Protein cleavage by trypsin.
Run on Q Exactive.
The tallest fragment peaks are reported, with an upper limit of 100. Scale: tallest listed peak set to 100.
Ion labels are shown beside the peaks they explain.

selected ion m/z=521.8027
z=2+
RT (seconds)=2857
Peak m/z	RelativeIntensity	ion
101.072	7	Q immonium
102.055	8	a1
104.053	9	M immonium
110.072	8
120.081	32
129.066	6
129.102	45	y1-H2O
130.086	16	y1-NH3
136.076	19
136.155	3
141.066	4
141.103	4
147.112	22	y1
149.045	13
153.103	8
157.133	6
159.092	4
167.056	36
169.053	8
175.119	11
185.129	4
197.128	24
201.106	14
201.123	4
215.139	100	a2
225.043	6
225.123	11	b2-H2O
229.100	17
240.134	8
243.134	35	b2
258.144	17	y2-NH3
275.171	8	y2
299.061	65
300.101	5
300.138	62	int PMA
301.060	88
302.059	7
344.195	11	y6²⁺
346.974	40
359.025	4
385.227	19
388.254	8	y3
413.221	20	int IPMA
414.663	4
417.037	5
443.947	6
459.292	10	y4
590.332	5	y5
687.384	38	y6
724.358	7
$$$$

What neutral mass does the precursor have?
The value is 1041.591 Da, the product of (m/z − 1.00728) and 2.

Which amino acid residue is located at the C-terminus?
Lysine, symbol K.

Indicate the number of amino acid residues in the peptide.
It contains 9 residues.

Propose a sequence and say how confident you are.
EIIPMAIQK (99%)

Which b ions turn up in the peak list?
b2.

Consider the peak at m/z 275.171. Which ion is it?
m/z 275.171, ion y2, the last 2 residues (QK), charge 1+.